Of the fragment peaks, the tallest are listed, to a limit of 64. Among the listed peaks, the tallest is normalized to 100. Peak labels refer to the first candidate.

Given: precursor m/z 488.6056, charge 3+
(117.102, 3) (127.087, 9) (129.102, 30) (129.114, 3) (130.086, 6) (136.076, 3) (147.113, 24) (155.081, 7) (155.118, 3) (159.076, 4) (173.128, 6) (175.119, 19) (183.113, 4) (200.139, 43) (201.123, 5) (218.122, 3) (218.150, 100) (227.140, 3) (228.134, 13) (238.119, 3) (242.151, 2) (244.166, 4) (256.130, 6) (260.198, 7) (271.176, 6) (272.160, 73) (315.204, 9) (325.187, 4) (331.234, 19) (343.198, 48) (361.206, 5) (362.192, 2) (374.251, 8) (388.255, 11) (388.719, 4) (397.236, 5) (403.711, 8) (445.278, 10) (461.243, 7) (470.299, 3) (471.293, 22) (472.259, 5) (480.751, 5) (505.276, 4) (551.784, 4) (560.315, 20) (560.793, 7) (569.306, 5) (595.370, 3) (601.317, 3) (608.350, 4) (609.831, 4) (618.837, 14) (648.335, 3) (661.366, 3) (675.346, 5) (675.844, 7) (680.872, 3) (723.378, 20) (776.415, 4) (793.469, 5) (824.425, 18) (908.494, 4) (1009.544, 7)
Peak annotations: 147.113 -> y(1)+ +K; 608.350 -> y(5)+; 793.469 -> y(7)+ +GK; 397.236 -> y(7)++; 908.494 -> y(8)+ +N[Deamidated]; 1009.544 -> y(9)+ +T; 505.276 -> y(9)++; 569.306 -> y(10)++ +Q; 618.837 -> y(11)++ +V; 228.134 -> b(2)+ +NI; 129.102 -> y(1)-H2O+; 130.086 -> y(1)-NH3+; 388.719 -> y(7)-NH3++; 560.793 -> y(10)-NH3++; 609.831 -> y(11)-H2O++; 200.139 -> a(2)+; 129.114 -> imm R
Proposed peptide: NIVQTN[Deamidated]GKFGTRK
Certainty: almost certain, 99%
Mods: deamidation on N6
Molecular formula: C63H106N20O20
Precursor error: +3.9 ppm
Bonds covered: 7 of 12
Taxon: Akkermansia muciniphila
Neutral mass: 1462.795 Da

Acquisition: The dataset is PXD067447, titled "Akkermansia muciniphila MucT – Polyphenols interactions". The sample originates from Akkermansia muciniphila ATCC BAA-835. Cleavage enzyme: trypsin. Instrument = Orbitrap Exploris 480; fragmentation = HCD.